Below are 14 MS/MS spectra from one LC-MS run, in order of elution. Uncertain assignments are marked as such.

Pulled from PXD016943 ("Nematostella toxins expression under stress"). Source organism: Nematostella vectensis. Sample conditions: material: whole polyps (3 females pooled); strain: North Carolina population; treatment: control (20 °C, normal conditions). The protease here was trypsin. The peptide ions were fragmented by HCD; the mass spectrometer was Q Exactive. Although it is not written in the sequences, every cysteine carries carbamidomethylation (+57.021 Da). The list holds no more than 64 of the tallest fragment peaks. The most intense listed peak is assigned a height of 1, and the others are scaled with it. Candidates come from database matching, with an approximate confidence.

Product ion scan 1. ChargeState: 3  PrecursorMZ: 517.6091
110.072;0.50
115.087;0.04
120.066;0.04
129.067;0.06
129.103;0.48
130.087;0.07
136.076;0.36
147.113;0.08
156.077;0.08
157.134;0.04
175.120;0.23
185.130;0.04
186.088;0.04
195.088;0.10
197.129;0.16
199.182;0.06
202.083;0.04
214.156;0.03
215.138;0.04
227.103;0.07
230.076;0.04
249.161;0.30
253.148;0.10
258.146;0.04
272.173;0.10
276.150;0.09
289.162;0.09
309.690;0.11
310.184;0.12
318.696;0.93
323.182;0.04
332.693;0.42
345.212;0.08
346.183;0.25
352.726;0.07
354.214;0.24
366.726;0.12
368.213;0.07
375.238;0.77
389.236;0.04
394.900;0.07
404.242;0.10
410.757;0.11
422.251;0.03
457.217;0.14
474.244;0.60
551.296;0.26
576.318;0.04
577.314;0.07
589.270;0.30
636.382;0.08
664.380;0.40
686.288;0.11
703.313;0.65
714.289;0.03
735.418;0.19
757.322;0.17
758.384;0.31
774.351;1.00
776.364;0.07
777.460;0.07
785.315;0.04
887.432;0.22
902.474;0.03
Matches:
- HGKVEIIANDQGNR (prob. 99%)
Peaks accounted for:
| m/z | ion |
|---|---|
| 110.072 | imm H |
| 157.134 | internal IA-CO |
| 175.120 | y1 |
| 185.130 | internal IA |
| 186.088 | internal AN |
| 195.088 | b2 |
| 202.083 | internal ND-CO |
| 230.076 | internal ND |
| 276.150 | b5++ |
| 289.162 | y2 |
| 323.182 | b3 |
| 332.693 | b6++ |
| 346.183 | y3 |
| 389.236 | b7++ |
| 404.242 | b4-H2O |
| 422.251 | b4 |
| 457.217 | y4-NH3 |
| 474.244 | y4 |
| 551.296 | b5 |
| 589.270 | y5 |
| 636.382 | a6 |
| 664.380 | b6 |
| 686.288 | y6-NH3 |
| 703.313 | y6 |
| 757.322 | y7-NH3 |
| 774.351 | y7 |
| 777.460 | b7 |
| 887.432 | y8 |

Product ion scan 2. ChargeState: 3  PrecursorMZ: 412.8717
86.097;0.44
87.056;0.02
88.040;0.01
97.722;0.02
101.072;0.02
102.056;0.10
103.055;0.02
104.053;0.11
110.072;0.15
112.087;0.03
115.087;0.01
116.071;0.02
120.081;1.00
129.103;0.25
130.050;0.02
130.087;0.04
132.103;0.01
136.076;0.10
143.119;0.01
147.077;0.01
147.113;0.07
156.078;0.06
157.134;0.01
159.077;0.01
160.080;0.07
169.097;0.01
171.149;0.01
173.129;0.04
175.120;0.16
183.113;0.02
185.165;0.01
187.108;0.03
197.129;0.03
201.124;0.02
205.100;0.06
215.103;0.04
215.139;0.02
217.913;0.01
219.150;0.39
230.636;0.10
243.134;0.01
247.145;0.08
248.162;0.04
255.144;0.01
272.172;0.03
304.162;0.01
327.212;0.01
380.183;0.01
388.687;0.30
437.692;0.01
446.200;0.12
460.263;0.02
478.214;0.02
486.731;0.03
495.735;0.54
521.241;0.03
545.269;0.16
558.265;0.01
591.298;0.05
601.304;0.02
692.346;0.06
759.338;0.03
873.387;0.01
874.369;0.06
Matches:
- FVVDSNDRER (prob. 99%)
Peaks accounted for:
| m/z | ion |
|---|---|
| 87.056 | imm N |
| 88.040 | imm D |
| 102.056 | imm E |
| 112.087 | imm R-NH3 |
| 120.081 | imm F |
| 175.120 | y1 |
| 187.108 | internal VD-CO |
| 215.103 | internal VD |
| 219.150 | a2 |
| 230.636 | y3++ |
| 247.145 | b2 |
| 304.162 | y2 |
| 388.687 | y6++ |
| 437.692 | y7-NH3++ |
| 446.200 | y7++ |
| 460.263 | y3 |
| 486.731 | y8-H2O++ |
| 495.735 | y8++ |
| 545.269 | y9++ |
| 558.265 | y4-NH3 |
| 759.338 | b7-H2O |
| 873.387 | y7-H2O |
| 874.369 | y7-NH3 |

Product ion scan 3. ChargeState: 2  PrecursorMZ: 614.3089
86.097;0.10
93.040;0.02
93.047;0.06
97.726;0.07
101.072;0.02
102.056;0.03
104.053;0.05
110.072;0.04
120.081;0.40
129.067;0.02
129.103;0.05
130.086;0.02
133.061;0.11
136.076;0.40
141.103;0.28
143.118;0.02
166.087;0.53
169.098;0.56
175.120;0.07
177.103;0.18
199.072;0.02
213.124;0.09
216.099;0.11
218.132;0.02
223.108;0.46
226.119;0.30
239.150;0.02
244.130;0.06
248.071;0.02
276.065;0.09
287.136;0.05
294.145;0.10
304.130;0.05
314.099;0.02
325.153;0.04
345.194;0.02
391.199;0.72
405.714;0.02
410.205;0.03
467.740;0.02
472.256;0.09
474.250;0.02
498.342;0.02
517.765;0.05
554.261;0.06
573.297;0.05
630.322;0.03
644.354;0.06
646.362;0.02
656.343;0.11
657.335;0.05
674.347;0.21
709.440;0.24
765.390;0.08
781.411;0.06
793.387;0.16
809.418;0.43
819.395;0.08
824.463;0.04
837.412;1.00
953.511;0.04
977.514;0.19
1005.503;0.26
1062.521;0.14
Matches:
- VRTDTTYPAGF (prob. 99%)
Peaks accounted for:
| m/z | ion |
|---|---|
| 101.072 | internal AG-CO |
| 120.081 | imm F |
| 129.067 | internal AG |
| 136.076 | imm Y |
| 141.103 | internal PA-CO |
| 166.087 | y1 |
| 169.098 | internal PA |
| 223.108 | y2 |
| 226.119 | internal PAG |
| 239.150 | b2-NH3 |
| 294.145 | y3 |
| 391.199 | y4 |
| 410.205 | b7-H2O++ |
| 467.740 | b8++ |
| 472.256 | b4 |
| 554.261 | y5 |
| 573.297 | b5 |
| 656.343 | b6-H2O |
| 674.347 | b6 |
| 809.418 | a7 |
| 819.395 | b7-H2O |
| 837.412 | b7 |
| 977.514 | a9 |
| 1005.503 | b9 |
| 1062.521 | b10 |

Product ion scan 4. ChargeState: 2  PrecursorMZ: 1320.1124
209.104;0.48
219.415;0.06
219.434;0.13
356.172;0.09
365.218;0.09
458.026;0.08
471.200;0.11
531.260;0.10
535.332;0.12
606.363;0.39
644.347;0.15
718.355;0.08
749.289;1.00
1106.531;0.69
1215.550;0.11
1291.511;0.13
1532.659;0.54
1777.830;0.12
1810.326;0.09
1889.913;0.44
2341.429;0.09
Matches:
- AHFDYDPSKDDQIPCQDAGLAFK via the M+1 peak (prob. 90%)
Peaks accounted for:
| m/z | ion |
|---|---|
| 209.104 | b2 |
| 356.172 | b3 |
| 365.218 | y3 |
| 471.200 | b4 |
| 606.363 | y6 |
| 749.289 | b6 |
| 1106.531 | y10 |
| 1215.550 | y21++ |
| 1291.511 | b11 |
| 1532.659 | b13 |
| 1889.913 | y17 |

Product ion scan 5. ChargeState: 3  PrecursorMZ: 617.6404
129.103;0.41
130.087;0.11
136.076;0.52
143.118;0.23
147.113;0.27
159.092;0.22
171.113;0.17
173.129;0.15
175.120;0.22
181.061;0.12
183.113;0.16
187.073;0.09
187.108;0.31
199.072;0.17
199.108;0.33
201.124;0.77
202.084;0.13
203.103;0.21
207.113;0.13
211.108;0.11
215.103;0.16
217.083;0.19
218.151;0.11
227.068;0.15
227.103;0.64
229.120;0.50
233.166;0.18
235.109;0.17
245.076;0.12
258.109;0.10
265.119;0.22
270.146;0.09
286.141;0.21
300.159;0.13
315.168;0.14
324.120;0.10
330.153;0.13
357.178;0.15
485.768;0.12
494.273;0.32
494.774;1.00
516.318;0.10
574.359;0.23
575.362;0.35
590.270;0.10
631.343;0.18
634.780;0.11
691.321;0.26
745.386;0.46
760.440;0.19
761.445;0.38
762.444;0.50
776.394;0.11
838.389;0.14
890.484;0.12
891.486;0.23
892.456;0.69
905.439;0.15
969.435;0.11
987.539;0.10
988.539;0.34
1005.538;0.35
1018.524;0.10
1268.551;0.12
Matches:
- VADAILGNQMFTHYDR (prob. 98%)
Peaks accounted for:
| m/z | ion |
|---|---|
| 136.076 | imm Y |
| 143.118 | a2 |
| 171.113 | b2 |
| 175.120 | y1 |
| 286.141 | b3 |
| 357.178 | b4 |
| 590.270 | y4 |
| 634.780 | y10++ |
| 691.321 | y5 |
| 838.389 | y6 |
| 969.435 | y7 |
| 1268.551 | y10 |

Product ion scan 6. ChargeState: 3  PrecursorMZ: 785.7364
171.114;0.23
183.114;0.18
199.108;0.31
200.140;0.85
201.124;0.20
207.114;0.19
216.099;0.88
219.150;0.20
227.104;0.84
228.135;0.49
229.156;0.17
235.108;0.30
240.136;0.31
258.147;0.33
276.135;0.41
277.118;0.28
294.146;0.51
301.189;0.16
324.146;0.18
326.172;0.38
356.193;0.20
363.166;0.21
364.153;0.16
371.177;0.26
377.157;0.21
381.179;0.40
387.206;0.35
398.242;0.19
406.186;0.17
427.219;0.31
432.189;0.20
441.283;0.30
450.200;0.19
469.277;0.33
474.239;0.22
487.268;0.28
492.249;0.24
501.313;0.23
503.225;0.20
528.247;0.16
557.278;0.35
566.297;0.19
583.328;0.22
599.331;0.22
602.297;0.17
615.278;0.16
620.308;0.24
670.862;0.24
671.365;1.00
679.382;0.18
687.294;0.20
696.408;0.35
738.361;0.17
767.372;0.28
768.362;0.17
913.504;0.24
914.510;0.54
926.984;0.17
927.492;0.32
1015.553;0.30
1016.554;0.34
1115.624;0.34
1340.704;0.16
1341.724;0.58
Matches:
- GDIDTPDINLKGDIDTPDVNVK via the M+1 peak (prob. 50%)
- none of these (prob. 50%)
Peaks accounted for:
| m/z | ion |
|---|---|
| 229.156 | y2-NH3 |
| 258.147 | a3 |
| 441.283 | y4-H2O |
| 492.249 | y9-NH3++ |
| 620.308 | b12++ |
| 671.365 | y6 |
| 926.984 | y17++ |
| 927.492 | y17++ iso1 |

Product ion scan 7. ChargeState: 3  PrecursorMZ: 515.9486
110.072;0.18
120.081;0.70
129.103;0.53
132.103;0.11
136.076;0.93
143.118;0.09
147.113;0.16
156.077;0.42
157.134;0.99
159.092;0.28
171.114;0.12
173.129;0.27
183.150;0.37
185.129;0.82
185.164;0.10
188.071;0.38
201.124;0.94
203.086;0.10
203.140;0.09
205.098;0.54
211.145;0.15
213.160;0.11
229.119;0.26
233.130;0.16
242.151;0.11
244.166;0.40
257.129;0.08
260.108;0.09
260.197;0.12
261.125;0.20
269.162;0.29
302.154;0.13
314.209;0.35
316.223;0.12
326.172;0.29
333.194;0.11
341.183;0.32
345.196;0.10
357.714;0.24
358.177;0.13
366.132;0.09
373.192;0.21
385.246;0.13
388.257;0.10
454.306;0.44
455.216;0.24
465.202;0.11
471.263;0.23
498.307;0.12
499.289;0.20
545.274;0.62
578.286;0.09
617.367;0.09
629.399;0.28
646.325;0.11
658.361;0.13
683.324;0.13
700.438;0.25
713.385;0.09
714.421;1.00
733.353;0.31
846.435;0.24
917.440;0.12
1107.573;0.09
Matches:
- VEPIDEYAIQQLK (prob. 99%)
Peaks accounted for:
| m/z | ion |
|---|---|
| 129.103 | y1-H2O |
| 136.076 | imm Y |
| 147.113 | y1 |
| 201.124 | a2 |
| 229.119 | b2 |
| 260.197 | y2 |
| 326.172 | b3 |
| 388.257 | y3 |
| 455.216 | internal EPID |
| 498.307 | y4-H2O |
| 499.289 | y4-NH3 |
| 629.399 | y5 |
| 683.324 | b6 |
| 700.438 | y6 |
| 1107.573 | y9 |

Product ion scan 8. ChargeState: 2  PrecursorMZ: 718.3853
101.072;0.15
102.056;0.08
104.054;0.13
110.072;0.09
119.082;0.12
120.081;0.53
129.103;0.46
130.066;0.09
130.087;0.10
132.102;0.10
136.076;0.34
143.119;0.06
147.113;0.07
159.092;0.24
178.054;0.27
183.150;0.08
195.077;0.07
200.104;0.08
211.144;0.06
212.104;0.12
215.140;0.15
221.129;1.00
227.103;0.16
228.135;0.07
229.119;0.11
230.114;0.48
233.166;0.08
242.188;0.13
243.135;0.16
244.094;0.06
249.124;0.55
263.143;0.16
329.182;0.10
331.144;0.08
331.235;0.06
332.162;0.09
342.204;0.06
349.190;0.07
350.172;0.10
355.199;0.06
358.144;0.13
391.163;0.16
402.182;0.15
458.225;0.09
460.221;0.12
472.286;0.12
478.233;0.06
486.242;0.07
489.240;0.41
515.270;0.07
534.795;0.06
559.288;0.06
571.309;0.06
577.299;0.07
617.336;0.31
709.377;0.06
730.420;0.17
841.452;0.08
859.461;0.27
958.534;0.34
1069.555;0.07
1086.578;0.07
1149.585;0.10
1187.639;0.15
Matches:
- TFTQVEIKPEMI (prob. 99%)
Peaks accounted for:
| m/z | ion |
|---|---|
| 101.072 | imm Q |
| 102.056 | imm E |
| 104.054 | imm M |
| 120.081 | imm F |
| 132.102 | y1 |
| 212.104 | internal TQ-H2O |
| 215.140 | internal EI-CO |
| 221.129 | a2 |
| 227.103 | internal PE |
| 228.135 | internal QV |
| 229.119 | internal VE |
| 230.114 | internal TQ |
| 242.188 | internal IK |
| 243.135 | internal EI |
| 249.124 | b2 |
| 263.143 | y2 |
| 329.182 | internal TQV |
| 332.162 | b3-H2O |
| 342.204 | internal VEI |
| 350.172 | b3 |
| 355.199 | internal KPE |
| 358.144 | internal PEM |
| 458.225 | internal TQVE |
| 460.221 | b4-H2O |
| 478.233 | b4 |
| 486.242 | internal KPEM |
| 489.240 | y4 |
| 534.795 | y9-H2O++ |
| 559.288 | b5-H2O |
| 577.299 | b5 |
| 617.336 | y5 |
| 709.377 | p-H2O++ |
| 730.420 | y6 |
| 841.452 | y7-H2O |
| 859.461 | y7 |
| 958.534 | y8 |
| 1069.555 | y9-NH3 |
| 1187.639 | y10 |

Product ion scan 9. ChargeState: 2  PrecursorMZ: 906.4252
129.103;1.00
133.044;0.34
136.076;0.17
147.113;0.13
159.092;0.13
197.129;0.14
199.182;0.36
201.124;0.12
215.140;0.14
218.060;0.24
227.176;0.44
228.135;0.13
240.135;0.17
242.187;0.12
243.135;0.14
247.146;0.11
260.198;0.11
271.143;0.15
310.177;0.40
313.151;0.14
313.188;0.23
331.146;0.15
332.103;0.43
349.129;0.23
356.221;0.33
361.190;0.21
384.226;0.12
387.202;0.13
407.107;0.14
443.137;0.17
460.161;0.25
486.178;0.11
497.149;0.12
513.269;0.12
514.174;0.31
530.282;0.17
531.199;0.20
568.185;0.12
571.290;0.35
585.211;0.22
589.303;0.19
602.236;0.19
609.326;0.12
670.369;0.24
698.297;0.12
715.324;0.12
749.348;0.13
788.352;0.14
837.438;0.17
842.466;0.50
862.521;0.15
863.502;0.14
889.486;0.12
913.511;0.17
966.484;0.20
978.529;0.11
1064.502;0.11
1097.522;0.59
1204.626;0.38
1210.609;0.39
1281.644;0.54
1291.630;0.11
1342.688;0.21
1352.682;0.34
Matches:
- CGNQAAIMELDDALKY (prob. 99%)
Peaks accounted for:
| m/z | ion |
|---|---|
| 133.044 | a1 |
| 136.076 | imm Y |
| 218.060 | b2 |
| 271.143 | internal QAA |
| 310.177 | y2 |
| 332.103 | b3 |
| 384.226 | internal QAAI |
| 443.137 | b4-NH3 |
| 460.161 | b4 |
| 514.174 | b5-NH3 |
| 531.199 | b5 |
| 585.211 | b6-NH3 |
| 602.236 | b6 |
| 609.326 | y5 |
| 698.297 | b7-NH3 |
| 715.324 | b7 |
| 837.438 | y7 |
| 966.484 | y8 |
| 1097.522 | y9 |
| 1210.609 | y10 |
| 1281.644 | y11 |
| 1352.682 | y12 |

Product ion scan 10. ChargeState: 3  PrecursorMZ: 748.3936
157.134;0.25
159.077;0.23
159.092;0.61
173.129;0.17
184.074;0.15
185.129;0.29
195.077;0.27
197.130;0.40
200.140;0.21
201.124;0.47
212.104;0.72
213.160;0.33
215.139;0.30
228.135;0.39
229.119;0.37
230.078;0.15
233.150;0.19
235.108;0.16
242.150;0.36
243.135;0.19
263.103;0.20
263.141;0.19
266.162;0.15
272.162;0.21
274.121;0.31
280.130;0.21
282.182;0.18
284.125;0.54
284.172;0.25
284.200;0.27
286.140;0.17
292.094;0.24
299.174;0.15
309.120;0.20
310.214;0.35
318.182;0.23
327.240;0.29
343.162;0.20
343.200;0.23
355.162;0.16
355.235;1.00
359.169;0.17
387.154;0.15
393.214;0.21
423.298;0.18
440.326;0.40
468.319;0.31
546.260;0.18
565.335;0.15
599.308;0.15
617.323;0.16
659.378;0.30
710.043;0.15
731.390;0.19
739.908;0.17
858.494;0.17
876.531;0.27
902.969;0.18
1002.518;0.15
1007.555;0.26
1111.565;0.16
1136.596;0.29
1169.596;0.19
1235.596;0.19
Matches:
- NPNLDNLLLDDFFKDAIHK via the M+1 peak (prob. 35%)
- NPNLDN(+0.98)LLLDDFFKDAIHK (prob. 5%)
- none of these (prob. 60%)
Peaks accounted for for the leading candidate:
| m/z | ion |
|---|---|
| 195.077 | b2-NH3 |
| 212.104 | b2 |
| 266.162 | y2-H2O |
| 284.172 | y2 |
| 309.120 | b3-NH3 |
| 710.043 | y18+++ |
| 731.390 | y12++ |
| 858.494 | y7 |
| 1007.555 | b9 |
| 1235.596 | y10 |

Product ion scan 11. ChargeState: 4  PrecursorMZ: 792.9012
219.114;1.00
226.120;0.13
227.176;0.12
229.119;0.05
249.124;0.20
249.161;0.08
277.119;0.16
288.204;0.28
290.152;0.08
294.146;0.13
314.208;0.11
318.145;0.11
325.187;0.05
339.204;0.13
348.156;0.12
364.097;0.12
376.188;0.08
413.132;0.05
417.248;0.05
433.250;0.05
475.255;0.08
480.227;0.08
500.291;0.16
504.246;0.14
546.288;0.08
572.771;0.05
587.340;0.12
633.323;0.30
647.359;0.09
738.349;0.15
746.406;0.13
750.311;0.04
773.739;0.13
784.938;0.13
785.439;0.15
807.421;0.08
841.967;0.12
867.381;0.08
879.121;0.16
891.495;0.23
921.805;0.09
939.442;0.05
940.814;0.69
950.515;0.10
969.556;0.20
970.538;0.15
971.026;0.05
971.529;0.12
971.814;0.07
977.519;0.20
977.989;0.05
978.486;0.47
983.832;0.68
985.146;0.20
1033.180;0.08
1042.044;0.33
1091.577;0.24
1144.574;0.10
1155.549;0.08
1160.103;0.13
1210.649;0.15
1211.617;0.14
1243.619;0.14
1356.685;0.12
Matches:
- AFEGEDVTHVEGDVNPVRDLEIISEELR via the M+1 peak (prob. 99%)
Peaks accounted for:
| m/z | ion |
|---|---|
| 219.114 | b2 |
| 227.176 | internal II |
| 229.119 | internal VE |
| 249.124 | internal FE-CO |
| 277.119 | internal FE |
| 288.204 | y2 |
| 314.208 | internal IIS |
| 348.156 | b3 |
| 417.248 | y3 |
| 546.288 | y4 |
| 633.323 | y5 |
| 746.406 | y6 |
| 773.739 | y20+++ |
| 784.938 | y13++ |
| 785.439 | y13++ iso1 |
| 807.421 | y21+++ |
| 841.967 | y14++ |
| 891.495 | y15++ |
| 921.805 | y24+++ |
| 940.814 | y25+++ |
| 977.519 | y17++ |
| 983.832 | y26+++ |
| 1042.044 | y18++ |
| 1091.577 | y19++ |
| 1160.103 | y20++ |

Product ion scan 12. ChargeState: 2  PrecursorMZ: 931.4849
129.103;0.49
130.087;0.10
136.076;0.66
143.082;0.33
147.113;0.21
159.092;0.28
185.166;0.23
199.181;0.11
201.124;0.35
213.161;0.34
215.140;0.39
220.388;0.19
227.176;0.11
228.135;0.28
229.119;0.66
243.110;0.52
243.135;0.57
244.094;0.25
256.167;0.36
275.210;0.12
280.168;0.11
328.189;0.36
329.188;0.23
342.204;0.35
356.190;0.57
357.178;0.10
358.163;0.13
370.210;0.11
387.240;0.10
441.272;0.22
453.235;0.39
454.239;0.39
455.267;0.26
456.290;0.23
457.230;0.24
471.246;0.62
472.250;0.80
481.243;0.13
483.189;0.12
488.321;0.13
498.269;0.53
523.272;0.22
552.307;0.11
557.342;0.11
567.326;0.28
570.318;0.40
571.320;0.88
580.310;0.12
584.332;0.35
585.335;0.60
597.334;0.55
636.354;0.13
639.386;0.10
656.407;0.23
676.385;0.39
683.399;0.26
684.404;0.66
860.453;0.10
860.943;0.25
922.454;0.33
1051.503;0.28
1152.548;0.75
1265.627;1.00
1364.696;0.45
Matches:
- (+43.01)-VINQVLTEMDGMNVKK (prob. 85%)
- none of these (prob. 15%)
Peaks accounted for:
| m/z | ion |
|---|---|
| 129.103 | y1-H2O |
| 130.087 | y1-NH3 |
| 143.082 | b1 |
| 147.113 | y1 |
| 256.167 | b2 |
| 275.210 | y2 |
| 370.210 | b3 |
| 481.243 | b4-NH3 |
| 488.321 | y4 |
| 498.269 | b4 |
| 580.310 | b5-NH3 |
| 597.334 | b5 |
| 676.385 | y6 |
| 860.453 | y15++ |
| 922.454 | y8 |
| 1051.503 | y9 |
| 1152.548 | y10 |
| 1265.627 | y11 |
| 1364.696 | y12 |

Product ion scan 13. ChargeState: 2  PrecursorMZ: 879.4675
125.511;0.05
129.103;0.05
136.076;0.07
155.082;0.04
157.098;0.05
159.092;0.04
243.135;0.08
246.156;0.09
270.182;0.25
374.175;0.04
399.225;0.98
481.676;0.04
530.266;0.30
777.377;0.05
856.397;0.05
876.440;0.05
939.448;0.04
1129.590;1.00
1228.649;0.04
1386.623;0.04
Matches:
- (+43.01)-LLEMVPGVVSTEVDAR (prob. 90%)
Peaks accounted for:
| m/z | ion |
|---|---|
| 129.103 | a1 |
| 155.082 | internal PG |
| 157.098 | b1 |
| 243.135 | internal LE |
| 246.156 | y2 |
| 270.182 | b2 |
| 374.175 | internal LEM |
| 399.225 | b3 |
| 530.266 | b4 |
| 777.377 | y7 |
| 876.440 | y8 |
| 1129.590 | y11 |
| 1228.649 | y12 |

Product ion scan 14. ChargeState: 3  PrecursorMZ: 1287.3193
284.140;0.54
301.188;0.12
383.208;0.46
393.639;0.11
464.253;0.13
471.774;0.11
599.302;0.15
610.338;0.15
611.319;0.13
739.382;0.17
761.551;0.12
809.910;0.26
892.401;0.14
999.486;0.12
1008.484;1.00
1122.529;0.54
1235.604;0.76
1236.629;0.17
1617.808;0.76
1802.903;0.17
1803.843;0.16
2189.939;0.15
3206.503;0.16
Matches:
- IELWNQAEKELEAALNGFGQPWVLNPGDGAFYGPK via the M+1 peak (prob. 65%)
- IELWNQAEKELEAALN(+0.98)GFGQPWVLNPGDGAFYGPK (prob. 20%)
- none of these (prob. 15%)
Peaks accounted for for the leading candidate:
| m/z | ion |
|---|---|
| 284.140 | internal PW |
| 301.188 | y3 |
| 383.208 | internal PWV |
| 464.253 | y4 |
| 610.338 | internal PWVLN |
| 611.319 | y5 |
| 739.382 | y7 |
| 1008.484 | y10 |
| 1122.529 | y11 |
| 1235.604 | y12 |
| 1617.808 | y15 |
| 1802.903 | y17 |